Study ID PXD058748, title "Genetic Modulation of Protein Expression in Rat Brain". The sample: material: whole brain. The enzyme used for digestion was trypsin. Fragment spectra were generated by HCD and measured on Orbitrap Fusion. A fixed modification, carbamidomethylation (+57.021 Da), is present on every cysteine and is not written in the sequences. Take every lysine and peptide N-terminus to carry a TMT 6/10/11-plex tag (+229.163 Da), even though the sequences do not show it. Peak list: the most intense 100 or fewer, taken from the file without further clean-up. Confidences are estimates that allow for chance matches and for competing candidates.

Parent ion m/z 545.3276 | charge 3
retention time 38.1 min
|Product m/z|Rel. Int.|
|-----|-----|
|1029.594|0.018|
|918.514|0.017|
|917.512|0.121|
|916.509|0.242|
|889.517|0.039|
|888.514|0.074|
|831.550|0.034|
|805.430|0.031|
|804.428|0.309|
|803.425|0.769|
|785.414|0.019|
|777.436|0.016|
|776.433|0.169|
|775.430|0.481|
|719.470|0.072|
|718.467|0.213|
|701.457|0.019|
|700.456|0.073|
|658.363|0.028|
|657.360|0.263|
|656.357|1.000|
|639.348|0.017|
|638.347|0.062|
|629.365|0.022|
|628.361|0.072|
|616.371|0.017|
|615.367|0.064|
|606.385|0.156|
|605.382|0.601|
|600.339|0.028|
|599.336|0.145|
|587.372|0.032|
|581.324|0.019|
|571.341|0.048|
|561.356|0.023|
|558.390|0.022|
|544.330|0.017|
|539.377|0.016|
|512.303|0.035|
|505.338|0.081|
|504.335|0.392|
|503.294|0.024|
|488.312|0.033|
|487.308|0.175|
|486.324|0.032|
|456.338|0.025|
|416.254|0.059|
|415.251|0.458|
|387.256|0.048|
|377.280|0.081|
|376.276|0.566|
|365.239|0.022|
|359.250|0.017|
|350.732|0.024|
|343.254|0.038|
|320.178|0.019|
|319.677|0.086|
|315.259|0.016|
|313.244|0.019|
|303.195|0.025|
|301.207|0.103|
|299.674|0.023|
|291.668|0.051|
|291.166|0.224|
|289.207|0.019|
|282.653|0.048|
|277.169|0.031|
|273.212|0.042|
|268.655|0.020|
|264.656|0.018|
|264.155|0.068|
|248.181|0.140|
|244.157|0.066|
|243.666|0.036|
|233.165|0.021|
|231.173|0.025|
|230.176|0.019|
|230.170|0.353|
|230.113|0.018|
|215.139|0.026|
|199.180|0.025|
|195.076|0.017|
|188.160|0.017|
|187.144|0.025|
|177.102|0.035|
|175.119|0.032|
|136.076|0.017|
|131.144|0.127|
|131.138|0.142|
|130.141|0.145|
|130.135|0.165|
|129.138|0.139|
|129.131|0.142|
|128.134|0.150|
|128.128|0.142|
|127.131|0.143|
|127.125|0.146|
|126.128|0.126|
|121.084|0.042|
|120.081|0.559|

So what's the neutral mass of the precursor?
Multiplying (m/z − 1.00728) by 3 gives a neutral mass of 1632.961 Da.

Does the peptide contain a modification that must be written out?
Negative.

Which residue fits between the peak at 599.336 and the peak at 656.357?
The residue matching the gap of 57.021 is glycine (G), residue mass 57.021.

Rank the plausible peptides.
ANPSGFLLTQK (prob. 99%)

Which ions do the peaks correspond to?
120.081 is F immonium, 121.084 is F immonium iso1, 126.128 is reporter ion, 127.125 is reporter ion, 127.131 is reporter ion, 128.128 is reporter ion, 128.134 is reporter ion, 129.131 is reporter ion, 129.138 is reporter ion, 130.135 is reporter ion, 130.141 is reporter ion, 131.138 is reporter ion, 131.144 is reporter ion, 187.144 is int. LT-CO, 215.139 is int. LT, 230.113 is int. TQ, 230.170 is whole tag, 231.173 is whole tag iso1, 244.157 is y2-NH3++, 273.212 is a1, 301.207 is b1, 303.195 is y3++, 350.732 is y4-H2O++, 359.250 is y1-NH3, 376.276 is y1, 377.280 is y1 iso1, 387.256 is a2, 415.251 is b2, 416.254 is b2 iso1, 486.324 is y2-H2O, 487.308 is y2-NH3, 488.312 is y2-NH3 iso1, 504.335 is y2, 505.338 is y2 iso1, 512.303 is b3, 571.341 is a4, 581.324 is b4-H2O, 587.372 is y3-H2O, 599.336 is b4, 600.339 is b4 iso1, 605.382 is y3, 606.385 is y3 iso1, 628.361 is a5, 629.365 is a5 iso1, 638.347 is b5-H2O, 639.348 is b5-H2O iso1, 656.357 is b5, 657.360 is b5 iso1, 658.363 is b5 iso2, 700.456 is y4-H2O, 701.457 is y4-H2O iso1, 718.467 is y4, 719.470 is y4 iso1, 775.430 is a6, 776.433 is a6 iso1, 777.436 is a6 iso2, 785.414 is b6-H2O, 803.425 is b6, 804.428 is b6 iso1, 805.430 is b6 iso2, 831.550 is y5, 888.514 is a7, 889.517 is a7 iso1, 916.509 is b7, 917.512 is b7 iso1, 918.514 is b7 iso2, 1029.594 is b8

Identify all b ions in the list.
b1, b2, b3, b4, b5, b6, b7 and b8.

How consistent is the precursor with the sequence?
A theoretical m/z of 545.3274 puts the error at +0.3 ppm.